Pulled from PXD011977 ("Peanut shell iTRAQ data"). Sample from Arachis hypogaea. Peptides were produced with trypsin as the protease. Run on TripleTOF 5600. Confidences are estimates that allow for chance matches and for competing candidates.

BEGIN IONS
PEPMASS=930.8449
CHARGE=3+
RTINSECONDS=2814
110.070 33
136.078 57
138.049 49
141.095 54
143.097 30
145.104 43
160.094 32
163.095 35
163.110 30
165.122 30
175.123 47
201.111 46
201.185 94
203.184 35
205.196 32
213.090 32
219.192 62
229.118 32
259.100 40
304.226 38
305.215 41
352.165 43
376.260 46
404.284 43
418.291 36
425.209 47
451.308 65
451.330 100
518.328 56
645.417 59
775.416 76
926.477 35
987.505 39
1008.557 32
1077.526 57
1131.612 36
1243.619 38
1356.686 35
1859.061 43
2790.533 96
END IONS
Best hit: (+304.21)-AAAAADPDRVVFSFEFFPPK(+304.21)
Chance of being right: 90%
Modifications: an iTRAQ 8-plex tag on the N-terminus and an iTRAQ 8-plex tag on K20
Elemental formula: C118[13C]14H196N30[15N]2O34
Theoretical neutral mass: 2789.5002 Da
Mass error: +4.5 ppm
Share of listed intensity explained: 18%
Cleavages seen: 5 of 19
Order taken from the database: A1-A3, A4-D6, P7-D8, R9-E15, P18-K20
Peak labels: 305.215 cleaved tag | 518.328 b3 | 645.417 y3 | 775.416 b6 | 926.477 b15++ | 987.505 b8 | 1008.557 y14++